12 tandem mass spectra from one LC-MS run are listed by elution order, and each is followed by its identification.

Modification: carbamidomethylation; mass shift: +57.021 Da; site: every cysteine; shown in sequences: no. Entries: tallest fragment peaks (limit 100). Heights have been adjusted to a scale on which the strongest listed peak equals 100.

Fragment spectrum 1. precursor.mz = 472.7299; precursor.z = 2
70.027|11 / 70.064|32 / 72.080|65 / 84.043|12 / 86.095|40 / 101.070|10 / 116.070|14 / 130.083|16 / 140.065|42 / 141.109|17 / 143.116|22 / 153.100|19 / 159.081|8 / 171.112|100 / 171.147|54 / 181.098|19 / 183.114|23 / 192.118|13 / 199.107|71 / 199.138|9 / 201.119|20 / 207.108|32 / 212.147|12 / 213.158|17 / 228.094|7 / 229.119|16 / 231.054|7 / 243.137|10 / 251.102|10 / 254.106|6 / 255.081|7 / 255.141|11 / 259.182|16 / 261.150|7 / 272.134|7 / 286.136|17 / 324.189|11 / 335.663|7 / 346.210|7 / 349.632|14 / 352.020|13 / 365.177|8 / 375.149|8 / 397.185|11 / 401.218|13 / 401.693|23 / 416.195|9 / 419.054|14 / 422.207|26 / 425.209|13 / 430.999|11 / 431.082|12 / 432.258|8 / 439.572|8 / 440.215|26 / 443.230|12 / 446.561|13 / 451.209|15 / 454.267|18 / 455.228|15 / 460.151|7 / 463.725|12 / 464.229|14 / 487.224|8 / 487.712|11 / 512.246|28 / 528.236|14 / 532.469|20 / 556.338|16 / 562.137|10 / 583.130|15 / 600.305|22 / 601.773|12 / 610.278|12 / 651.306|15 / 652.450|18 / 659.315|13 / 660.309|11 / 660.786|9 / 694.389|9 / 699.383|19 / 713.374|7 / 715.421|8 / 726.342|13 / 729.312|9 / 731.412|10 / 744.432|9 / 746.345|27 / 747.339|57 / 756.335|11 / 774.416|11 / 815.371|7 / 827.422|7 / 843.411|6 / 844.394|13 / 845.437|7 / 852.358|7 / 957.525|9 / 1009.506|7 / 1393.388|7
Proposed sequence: TPSFSSYR
Match confidence: confident, 98%
Could also be: n/a
Modifications: none
Explained intensity: 24%
Residues the ladder does not order: S6-R8
Peak labels: 171.11 = a(2), 199.11 = b(2), 70.06 = imm(P), 512.25 = y(4), 746.35 = y(6), 422.21 = y(7)++, 181.10 = b(2)-H2O, 286.14 = b(3), 464.23 = p-H2O++ M+1, 425.21 = y(3), 659.32 = y(5), 463.73 = p-H2O++, 729.31 = y(6)-NH3, 843.41 = y(7)

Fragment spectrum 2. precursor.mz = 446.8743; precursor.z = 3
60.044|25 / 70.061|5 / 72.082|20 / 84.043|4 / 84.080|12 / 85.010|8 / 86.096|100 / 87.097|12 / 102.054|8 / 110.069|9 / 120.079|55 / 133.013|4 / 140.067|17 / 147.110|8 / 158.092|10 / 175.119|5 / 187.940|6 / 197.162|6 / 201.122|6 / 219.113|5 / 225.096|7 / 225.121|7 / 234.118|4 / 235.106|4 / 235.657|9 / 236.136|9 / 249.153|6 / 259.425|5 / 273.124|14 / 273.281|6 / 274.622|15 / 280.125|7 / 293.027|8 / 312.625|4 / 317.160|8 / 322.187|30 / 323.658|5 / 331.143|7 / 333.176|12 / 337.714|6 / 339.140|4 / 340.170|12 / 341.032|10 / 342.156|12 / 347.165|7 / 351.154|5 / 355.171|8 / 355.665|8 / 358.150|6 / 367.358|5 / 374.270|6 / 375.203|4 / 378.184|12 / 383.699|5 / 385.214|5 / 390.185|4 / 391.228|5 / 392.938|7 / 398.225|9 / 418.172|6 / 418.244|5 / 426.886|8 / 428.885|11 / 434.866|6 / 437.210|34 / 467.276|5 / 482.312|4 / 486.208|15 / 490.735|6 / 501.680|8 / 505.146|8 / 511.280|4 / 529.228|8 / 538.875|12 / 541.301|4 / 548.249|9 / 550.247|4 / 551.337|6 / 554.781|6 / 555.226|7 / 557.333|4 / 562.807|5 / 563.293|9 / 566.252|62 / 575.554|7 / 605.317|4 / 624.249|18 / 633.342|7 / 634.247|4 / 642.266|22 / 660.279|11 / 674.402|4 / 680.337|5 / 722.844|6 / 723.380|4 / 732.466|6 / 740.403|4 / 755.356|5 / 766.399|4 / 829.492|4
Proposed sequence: SHNFSSIEDFR
Match confidence: confident, 99%
Could also be: n/a
Modifications: none
Explained intensity: 48%
Residues the ladder does not order: S1-H2
Peak labels: 86.10 = imm(L/I), 566.25 = y(4), 120.08 = imm(F), 437.21 = y(3), 322.19 = y(2), 60.04 = a(1), 642.27 = b(6)-H2O, 274.62 = y(4)-H2O++, 486.21 = b(4), 340.17 = y(5)++, 378.18 = b(7)-H2O++, 660.28 = b(6), 158.09 = y(1)-NH3, 548.25 = y(4)-H2O, 110.07 = imm(H), 102.05 = imm(E), 555.23 = b(5)-H2O, 225.10 = b(2), 201.12 = internal-SI, 219.11 = y(3)++, 175.12 = y(1), 755.36 = b(7)-H2O, 339.14 = b(3), 235.11 = internal-FS, 84.04 = imm(E-H2O)

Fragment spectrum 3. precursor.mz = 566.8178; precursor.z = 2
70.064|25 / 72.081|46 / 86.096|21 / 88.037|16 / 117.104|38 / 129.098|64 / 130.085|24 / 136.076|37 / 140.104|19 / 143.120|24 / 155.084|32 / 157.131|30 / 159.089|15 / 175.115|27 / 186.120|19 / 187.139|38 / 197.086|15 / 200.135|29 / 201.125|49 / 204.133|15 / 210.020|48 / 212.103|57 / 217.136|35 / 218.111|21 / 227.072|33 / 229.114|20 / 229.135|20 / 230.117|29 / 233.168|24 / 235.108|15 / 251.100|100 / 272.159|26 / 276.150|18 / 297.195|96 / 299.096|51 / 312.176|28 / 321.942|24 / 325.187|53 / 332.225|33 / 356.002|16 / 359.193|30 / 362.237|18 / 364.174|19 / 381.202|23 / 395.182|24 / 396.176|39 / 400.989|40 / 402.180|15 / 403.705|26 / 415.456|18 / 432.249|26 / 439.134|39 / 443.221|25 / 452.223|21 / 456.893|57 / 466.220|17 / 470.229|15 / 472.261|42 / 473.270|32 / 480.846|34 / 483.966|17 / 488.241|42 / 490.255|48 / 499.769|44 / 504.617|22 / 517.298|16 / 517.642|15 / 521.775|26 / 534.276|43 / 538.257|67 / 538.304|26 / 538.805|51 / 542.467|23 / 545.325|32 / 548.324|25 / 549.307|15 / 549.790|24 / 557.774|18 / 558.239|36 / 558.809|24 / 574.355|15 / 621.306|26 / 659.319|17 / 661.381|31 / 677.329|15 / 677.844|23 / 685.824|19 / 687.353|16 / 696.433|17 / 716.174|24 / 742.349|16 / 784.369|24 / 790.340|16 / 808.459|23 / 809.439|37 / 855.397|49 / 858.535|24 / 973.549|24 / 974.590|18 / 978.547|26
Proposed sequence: GPGLFSEIGKK
Match confidence: probable, 90%
Could also be: n/a
Modifications: none
Explained intensity: 14%
Residues the ladder does not order: E7-I8, G9-K11
Peak labels: 212.10 = b(3), 325.19 = b(4), 472.26 = b(5), 332.23 = y(3), 155.08 = b(2), 661.38 = y(6), 538.30 = y(10)++, 978.55 = y(9), 70.06 = imm(P), 130.09 = y(1)-NH3, 808.46 = y(7), 86.10 = imm(L/I), 574.36 = y(5)

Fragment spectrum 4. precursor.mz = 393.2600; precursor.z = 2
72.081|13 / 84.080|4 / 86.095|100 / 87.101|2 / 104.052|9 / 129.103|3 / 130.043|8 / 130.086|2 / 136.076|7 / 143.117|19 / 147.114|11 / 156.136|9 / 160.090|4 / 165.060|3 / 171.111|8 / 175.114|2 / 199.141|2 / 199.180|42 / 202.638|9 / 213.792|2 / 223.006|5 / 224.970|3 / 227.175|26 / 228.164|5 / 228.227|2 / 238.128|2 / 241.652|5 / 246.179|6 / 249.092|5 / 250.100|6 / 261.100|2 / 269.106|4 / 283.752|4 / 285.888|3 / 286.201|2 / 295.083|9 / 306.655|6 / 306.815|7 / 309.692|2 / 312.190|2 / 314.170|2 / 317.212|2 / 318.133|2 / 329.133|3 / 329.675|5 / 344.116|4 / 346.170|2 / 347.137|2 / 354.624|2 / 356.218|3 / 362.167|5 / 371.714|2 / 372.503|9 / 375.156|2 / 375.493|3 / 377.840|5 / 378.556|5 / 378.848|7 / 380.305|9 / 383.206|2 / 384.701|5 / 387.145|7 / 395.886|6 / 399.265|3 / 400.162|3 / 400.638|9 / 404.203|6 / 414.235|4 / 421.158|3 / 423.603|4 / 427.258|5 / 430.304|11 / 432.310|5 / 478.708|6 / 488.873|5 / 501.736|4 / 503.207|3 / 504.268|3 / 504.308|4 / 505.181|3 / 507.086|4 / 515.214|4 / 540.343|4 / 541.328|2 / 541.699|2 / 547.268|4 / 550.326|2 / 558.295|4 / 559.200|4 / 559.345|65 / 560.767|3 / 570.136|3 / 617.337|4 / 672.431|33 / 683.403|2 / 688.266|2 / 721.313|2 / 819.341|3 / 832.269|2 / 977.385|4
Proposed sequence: ILELAVK
Match confidence: confident, 98%
Could also be: n/a
Modifications: none
Explained intensity: 53%
Residues the ladder does not order: none
Peak labels: 86.10 = imm(L/I), 559.35 = y(5), 199.18 = a(2), 672.43 = y(6), 227.18 = b(2), 143.12 = internal-AV-CO, 72.08 = imm(V), 147.11 = y(1), 430.30 = y(4), 171.11 = internal-AV, 246.18 = y(2), 427.26 = internal-LELA, 84.08 = imm(K-NH3), 540.34 = b(5), 129.10 = y(1)-H2O, 356.22 = b(3), 314.17 = internal-ELA, 130.09 = y(1)-NH3, 317.21 = y(3), 541.33 = y(5)-H2O

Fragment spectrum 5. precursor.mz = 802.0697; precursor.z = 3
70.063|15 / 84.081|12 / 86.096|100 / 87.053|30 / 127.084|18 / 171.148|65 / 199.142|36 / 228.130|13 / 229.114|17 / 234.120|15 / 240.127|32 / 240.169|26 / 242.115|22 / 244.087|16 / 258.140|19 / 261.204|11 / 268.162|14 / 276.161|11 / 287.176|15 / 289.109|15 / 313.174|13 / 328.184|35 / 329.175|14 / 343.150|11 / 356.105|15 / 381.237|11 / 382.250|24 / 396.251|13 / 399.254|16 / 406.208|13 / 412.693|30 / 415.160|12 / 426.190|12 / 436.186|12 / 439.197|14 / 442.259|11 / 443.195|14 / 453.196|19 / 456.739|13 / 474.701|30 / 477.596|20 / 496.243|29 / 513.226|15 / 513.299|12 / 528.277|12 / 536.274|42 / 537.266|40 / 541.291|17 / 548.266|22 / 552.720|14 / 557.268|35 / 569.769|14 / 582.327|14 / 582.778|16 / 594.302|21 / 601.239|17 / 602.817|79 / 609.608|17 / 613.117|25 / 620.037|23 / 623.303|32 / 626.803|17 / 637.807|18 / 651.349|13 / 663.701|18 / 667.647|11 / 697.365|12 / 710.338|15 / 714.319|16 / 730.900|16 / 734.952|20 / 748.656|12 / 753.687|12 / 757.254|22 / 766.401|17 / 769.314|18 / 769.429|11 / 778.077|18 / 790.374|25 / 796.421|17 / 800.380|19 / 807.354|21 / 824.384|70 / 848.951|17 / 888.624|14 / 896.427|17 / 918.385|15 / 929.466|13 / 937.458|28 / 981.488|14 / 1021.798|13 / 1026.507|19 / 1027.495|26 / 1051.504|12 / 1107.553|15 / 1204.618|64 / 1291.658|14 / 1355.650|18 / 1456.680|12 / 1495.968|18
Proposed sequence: VVEVNEELNSSPGLINSSPYEK
Match confidence: confident, 99%
Could also be: n/a
Modifications: none
Explained intensity: 39%
Residues the ladder does not order: V4-N5, E6-N9, G13-L14, P19-K22
Peak labels: 86.10 = imm(L/I), 602.82 = y(11)++, 824.38 = y(7), 171.15 = a(2), 1204.62 = y(11), 536.27 = y(4), 199.14 = b(2), 328.18 = b(3), 623.30 = y(5), 412.69 = y(7)++, 937.46 = y(8), 242.12 = internal-SPG, 594.30 = y(11)-NH3++, 807.35 = y(7)-NH3, 1026.51 = b(9), 258.14 = y(2)-H2O, 637.81 = y(12)-NH3++, 541.29 = b(5), 710.34 = y(6), 1107.55 = y(10), 70.06 = imm(P), 1291.66 = y(12), 582.33 = internal-PGLINS, 513.30 = a(5), 84.08 = imm(K-NH3)

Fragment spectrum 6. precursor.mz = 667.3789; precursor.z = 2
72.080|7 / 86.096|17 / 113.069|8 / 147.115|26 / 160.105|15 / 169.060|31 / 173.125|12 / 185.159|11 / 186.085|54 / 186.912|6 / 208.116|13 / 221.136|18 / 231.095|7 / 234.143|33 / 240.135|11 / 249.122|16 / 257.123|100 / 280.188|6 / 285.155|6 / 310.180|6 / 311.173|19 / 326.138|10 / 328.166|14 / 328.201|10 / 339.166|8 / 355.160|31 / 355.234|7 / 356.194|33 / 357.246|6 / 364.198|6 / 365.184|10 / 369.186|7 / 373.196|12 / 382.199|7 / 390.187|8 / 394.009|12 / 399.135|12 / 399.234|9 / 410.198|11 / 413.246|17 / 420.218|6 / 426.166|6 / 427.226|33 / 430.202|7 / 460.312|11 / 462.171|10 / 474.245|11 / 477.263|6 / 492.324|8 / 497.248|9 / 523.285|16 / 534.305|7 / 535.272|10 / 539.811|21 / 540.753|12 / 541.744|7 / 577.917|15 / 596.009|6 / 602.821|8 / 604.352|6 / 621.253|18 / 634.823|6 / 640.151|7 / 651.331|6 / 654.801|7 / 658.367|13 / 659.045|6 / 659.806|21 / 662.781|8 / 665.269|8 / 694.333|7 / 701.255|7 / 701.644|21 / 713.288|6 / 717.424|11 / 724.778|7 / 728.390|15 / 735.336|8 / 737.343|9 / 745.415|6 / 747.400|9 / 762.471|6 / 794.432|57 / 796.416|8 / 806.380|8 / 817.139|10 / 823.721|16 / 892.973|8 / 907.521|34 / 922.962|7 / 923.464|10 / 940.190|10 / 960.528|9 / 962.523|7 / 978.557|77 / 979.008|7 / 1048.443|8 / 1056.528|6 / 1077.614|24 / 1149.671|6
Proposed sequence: ANAVALGNYLISK
Match confidence: confident, 99%
Could also be: n/a
Modifications: none
Explained intensity: 44%
Residues the ladder does not order: A1-N2, G7-Y9
Peak labels: 257.12 = b(3), 978.56 = y(9), 794.43 = y(7), 186.09 = b(2), 907.52 = y(8), 234.14 = y(2), 427.23 = b(5), 356.19 = b(4), 169.06 = b(2)-NH3, 147.12 = y(1), 1077.61 = y(10), 86.10 = imm(L/I), 523.29 = b(6)-NH3, 658.37 = p-H2O++, 410.20 = b(5)-NH3, 460.31 = y(4), 399.23 = a(5), 339.17 = b(4)-NH3, 355.23 = internal-AVAL, 72.08 = imm(V), 285.16 = internal-NAV

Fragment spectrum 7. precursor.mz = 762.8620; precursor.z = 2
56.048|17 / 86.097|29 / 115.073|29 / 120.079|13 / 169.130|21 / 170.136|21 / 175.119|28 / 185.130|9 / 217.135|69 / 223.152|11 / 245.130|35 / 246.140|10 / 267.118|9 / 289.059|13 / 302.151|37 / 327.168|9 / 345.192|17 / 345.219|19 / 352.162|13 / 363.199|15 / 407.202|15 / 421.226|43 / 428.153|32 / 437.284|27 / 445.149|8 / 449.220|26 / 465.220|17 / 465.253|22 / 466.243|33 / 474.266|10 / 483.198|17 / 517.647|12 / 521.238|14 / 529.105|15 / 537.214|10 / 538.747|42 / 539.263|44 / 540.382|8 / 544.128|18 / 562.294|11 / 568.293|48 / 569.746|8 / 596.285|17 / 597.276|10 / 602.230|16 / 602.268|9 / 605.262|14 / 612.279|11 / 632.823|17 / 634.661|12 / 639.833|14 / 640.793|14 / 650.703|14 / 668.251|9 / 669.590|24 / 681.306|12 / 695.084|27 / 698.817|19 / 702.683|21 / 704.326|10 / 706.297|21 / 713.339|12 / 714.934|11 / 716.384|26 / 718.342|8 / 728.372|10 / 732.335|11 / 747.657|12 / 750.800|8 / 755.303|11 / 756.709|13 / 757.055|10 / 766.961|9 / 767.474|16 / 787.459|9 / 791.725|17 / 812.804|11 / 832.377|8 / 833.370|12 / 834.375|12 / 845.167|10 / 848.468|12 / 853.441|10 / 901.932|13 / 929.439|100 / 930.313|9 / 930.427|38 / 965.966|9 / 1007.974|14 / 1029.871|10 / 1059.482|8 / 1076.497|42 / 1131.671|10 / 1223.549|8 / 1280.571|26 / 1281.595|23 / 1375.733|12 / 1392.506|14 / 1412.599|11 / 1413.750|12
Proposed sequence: LMGFFPNEDEVAR
Match confidence: confident, 99%
Could also be: n/a
Modifications: none
Explained intensity: 37%
Residues the ladder does not order: L1-M2, E8-D9, V11-A12
Peak labels: 929.44 = y(8), 217.14 = a(2), 568.29 = a(5), 421.23 = a(4), 1076.50 = y(9), 538.75 = y(9)++, 302.15 = b(3), 245.13 = b(2), 86.10 = imm(L/I), 175.12 = y(1), 1280.57 = y(11), 449.22 = b(4), 345.22 = y(3), 465.22 = y(8)++, 596.29 = b(5), 640.79 = y(11)++, 352.16 = internal-GFF, 120.08 = imm(F), 612.28 = y(10)++, 474.27 = y(4), 832.38 = y(7), 1223.55 = y(10), 1059.48 = y(9)-NH3, 718.34 = y(6)

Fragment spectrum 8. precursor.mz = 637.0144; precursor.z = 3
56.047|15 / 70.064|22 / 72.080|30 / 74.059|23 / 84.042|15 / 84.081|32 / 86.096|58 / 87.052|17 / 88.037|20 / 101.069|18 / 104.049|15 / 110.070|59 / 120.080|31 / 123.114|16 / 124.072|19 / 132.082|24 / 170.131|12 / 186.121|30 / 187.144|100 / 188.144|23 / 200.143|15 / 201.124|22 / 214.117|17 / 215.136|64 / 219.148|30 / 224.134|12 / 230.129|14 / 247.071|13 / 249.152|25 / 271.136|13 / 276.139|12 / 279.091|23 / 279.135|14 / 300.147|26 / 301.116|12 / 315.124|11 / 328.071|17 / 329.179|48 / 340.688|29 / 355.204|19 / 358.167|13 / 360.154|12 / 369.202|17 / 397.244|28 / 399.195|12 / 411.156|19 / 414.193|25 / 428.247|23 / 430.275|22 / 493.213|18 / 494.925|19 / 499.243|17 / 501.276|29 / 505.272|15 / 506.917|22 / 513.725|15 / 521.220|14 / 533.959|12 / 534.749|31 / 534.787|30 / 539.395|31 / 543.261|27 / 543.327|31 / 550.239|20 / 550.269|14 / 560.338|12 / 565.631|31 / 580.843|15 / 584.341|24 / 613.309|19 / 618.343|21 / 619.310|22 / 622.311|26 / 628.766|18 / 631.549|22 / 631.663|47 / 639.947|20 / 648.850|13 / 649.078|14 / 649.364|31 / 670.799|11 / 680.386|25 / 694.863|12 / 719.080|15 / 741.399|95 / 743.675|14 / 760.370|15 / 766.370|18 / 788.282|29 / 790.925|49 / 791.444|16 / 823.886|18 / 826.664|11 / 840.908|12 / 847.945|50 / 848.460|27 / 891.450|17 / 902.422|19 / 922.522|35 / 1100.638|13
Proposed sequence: TLNVGQEVFGALHPTAVR
Match confidence: probable, 90%
Could also be: n/a
Modifications: none
Explained intensity: 39%
Residues the ladder does not order: T1-L2, G5-Q6, F9-A11, P14-R18
Peak labels: 187.14 = a(2), 741.40 = y(14)++, 215.14 = b(2), 110.07 = imm(H), 86.10 = imm(L/I), 847.95 = y(16)++, 790.93 = y(15)++, 329.18 = b(3), 120.08 = imm(F), 543.33 = y(5), 565.63 = y(16)+++, 72.08 = imm(V), 534.79 = y(10)++, 340.69 = y(6)++, 397.24 = y(7)++, 680.39 = y(6), 414.19 = internal-VGQE, 584.34 = y(11)++, 428.25 = b(4), 74.06 = a(1), 70.06 = imm(P), 101.07 = imm(Q), 648.85 = y(12)++, 271.14 = internal-NVG, 399.20 = internal-NVGQ

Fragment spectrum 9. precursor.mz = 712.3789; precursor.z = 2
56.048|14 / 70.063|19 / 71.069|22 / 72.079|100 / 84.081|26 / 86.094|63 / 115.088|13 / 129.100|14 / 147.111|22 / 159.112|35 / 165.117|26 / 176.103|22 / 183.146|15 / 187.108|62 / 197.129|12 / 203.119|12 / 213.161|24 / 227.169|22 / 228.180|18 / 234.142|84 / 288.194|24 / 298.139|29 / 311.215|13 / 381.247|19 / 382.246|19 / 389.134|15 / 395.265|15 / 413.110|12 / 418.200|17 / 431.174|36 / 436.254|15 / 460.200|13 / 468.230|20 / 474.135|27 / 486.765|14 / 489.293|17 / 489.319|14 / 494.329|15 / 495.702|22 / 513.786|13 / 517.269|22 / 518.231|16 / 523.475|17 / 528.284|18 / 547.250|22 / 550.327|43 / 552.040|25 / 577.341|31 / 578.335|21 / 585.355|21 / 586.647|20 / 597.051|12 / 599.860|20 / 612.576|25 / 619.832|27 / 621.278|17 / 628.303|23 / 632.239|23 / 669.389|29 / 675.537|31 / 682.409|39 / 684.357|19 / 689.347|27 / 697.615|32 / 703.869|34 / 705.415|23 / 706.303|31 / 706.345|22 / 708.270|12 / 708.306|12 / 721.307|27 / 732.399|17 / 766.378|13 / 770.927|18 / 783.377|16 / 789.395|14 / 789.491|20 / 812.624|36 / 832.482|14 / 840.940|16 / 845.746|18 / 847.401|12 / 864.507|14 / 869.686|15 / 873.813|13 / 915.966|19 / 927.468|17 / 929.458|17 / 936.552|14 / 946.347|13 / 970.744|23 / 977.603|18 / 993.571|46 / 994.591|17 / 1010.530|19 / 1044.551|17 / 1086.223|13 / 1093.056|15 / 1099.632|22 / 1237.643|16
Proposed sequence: VSEDGFLVVMLSK
Match confidence: confident, 99%
Could also be: n/a
Modifications: none
Explained intensity: 29%
Residues the ladder does not order: V1-S2, E3-D4, L7-V8, V9-L11
Peak labels: 72.08 = imm(V), 234.14 = y(2), 86.09 = imm(L/I), 187.11 = b(2), 993.57 = y(9), 431.17 = b(4), 159.11 = a(2), 703.87 = p-NH3++, 577.34 = y(5), 298.14 = b(3)-H2O, 84.08 = imm(K-NH3), 147.11 = y(1), 789.49 = y(7), 1237.64 = y(11), 936.55 = y(8), 129.10 = y(1)-H2O, 847.40 = b(8)

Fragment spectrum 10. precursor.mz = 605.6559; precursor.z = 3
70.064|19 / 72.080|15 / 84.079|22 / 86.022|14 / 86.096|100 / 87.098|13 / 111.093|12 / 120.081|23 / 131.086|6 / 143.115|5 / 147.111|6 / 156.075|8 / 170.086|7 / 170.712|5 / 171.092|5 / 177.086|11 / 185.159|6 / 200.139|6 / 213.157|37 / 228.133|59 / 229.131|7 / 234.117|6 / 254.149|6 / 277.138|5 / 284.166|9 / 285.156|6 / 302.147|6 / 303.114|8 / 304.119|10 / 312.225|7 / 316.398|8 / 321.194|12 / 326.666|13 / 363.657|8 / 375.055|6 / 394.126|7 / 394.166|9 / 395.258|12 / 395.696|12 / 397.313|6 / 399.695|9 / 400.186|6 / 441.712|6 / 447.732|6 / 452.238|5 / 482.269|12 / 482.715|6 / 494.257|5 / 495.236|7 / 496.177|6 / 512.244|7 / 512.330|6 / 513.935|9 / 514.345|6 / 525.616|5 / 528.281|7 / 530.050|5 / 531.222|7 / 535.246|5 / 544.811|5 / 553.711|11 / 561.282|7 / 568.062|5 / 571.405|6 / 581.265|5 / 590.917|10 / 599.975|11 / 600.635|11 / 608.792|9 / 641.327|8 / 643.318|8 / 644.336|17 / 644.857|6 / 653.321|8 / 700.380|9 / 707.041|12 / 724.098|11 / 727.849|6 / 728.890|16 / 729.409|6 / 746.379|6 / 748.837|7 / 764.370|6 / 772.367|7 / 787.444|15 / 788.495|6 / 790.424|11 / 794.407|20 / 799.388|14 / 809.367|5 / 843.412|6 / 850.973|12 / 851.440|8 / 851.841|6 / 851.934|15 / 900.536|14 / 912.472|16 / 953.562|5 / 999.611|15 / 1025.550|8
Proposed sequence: LNMGLNFILSAELDHK
Match confidence: confident, 99%
Could also be: n/a
Modifications: none
Explained intensity: 37%
Residues the ladder does not order: L5-N6, S10-A11, E12-D14
Peak labels: 86.10 = imm(L/I), 228.13 = b(2), 120.08 = imm(F), 84.08 = imm(K-NH3), 794.41 = y(14)++, 912.47 = y(8), 728.89 = y(13)++, 851.93 = y(15)++ M+1, 799.39 = y(7), 87.10 = imm(L/I) M+1, 599.98 = p-NH3+++, 284.17 = y(2), 700.38 = y(12)++, 1025.55 = y(9), 643.32 = b(6), 851.44 = y(15)++, 641.33 = y(5), 772.37 = b(7)-H2O, 512.24 = b(5)-NH3, 285.16 = internal-GLN, 447.73 = y(8)-H2O++, 200.14 = a(2), 147.11 = y(1)

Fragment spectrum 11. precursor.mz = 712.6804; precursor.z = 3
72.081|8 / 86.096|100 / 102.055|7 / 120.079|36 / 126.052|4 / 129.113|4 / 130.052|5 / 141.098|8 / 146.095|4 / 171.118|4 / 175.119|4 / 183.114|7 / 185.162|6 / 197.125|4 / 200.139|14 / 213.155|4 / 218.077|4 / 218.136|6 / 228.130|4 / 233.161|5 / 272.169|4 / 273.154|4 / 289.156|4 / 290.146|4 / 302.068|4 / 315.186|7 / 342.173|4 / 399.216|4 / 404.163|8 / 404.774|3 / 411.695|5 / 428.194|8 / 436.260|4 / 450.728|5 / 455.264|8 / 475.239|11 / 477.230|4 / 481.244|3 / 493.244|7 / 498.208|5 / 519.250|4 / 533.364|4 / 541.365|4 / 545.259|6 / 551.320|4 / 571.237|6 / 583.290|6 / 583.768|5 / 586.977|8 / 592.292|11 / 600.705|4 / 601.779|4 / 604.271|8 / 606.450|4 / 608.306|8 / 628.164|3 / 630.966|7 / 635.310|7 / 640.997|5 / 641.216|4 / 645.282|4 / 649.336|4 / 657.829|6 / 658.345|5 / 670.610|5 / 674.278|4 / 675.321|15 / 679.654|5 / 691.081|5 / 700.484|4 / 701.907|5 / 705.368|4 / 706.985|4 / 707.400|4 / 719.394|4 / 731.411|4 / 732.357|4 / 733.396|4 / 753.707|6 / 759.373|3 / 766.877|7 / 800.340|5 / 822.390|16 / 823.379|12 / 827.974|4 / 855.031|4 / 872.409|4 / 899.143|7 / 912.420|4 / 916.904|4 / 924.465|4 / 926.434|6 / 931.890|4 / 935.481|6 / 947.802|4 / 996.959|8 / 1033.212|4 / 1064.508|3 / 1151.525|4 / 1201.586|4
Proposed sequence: NIGGLSNSELSEIFAEWNR
Match confidence: confident, 99%
Could also be: n/a
Modifications: none
Explained intensity: 39%
Residues the ladder does not order: N1-G3, S6-E9, A15-E16
Peak labels: 86.10 = imm(L/I), 120.08 = imm(F), 822.39 = y(6), 675.32 = y(5), 200.14 = a(2), 475.24 = y(3), 455.26 = b(5), 102.06 = imm(E), 926.43 = y(16)++, 935.48 = y(7), 411.70 = y(6)++, 732.36 = y(12)-NH3++, 342.17 = b(4), 1201.59 = b(12), 477.23 = internal-SEIF, 129.11 = imm(R), 289.16 = y(2), 175.12 = y(1), 1151.53 = y(9), 872.41 = b(9), 1064.51 = y(8)

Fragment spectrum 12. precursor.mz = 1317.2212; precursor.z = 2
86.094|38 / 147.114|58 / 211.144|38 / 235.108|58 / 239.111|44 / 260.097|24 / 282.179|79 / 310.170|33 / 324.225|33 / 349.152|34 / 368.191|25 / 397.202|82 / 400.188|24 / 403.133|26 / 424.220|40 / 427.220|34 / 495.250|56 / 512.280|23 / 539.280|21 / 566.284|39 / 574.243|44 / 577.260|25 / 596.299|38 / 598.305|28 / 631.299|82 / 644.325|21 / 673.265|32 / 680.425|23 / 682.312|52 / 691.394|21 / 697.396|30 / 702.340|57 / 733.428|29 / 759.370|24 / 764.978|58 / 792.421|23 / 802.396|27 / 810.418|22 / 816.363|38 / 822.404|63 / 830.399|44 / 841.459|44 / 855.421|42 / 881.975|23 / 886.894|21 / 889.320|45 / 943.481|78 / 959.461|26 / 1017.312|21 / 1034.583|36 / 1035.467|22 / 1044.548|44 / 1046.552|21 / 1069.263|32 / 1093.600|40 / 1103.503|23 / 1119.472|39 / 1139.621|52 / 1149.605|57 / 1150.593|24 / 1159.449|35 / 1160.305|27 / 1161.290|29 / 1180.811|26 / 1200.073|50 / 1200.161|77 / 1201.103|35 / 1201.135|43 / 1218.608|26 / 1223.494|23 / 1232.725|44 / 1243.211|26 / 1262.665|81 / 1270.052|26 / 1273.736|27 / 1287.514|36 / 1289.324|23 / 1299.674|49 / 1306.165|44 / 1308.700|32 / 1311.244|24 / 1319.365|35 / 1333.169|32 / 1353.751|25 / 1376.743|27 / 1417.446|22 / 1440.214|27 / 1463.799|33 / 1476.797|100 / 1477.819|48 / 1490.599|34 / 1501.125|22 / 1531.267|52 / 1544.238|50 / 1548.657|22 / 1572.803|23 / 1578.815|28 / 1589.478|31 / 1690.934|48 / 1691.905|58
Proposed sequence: AYPLADAQLTITILDLVQQAANYK
Match confidence: confident, 99%
Could also be: n/a
Modifications: none
Explained intensity: 35%
Residues the ladder does not order: A1-Y2, P3-D6, T12-I13, L16-V17
Peak labels: 1476.80 = y(13), 631.30 = b(6), 1262.67 = y(11), 282.18 = internal-PLA, 943.48 = b(9), 1200.16 = y(22)++, 822.40 = y(7), 147.11 = y(1), 235.11 = b(2), 702.34 = b(7), 1149.61 = y(10), 495.25 = y(4), 1139.62 = b(11)-H2O, 1690.93 = y(15), 830.40 = b(8), 1044.55 = b(10), 424.22 = y(3), 566.28 = y(5), 596.30 = internal-PLADAQ, 86.09 = imm(L/I), 1034.58 = y(9), 310.17 = y(2), 1308.70 = p-NH3++, 1353.75 = b(13)-H2O

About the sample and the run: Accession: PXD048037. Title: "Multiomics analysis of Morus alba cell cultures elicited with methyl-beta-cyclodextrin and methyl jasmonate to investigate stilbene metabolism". Sample species: Morus alba. Sample conditions: material: suspension culture cells; extract: total protein, phenol extraction, tryptic digest. Proteolysis was carried out with trypsin. Mass spectrometer: 6550 iFunnel Q-TOF LC/MS. Fragmentation method: CID.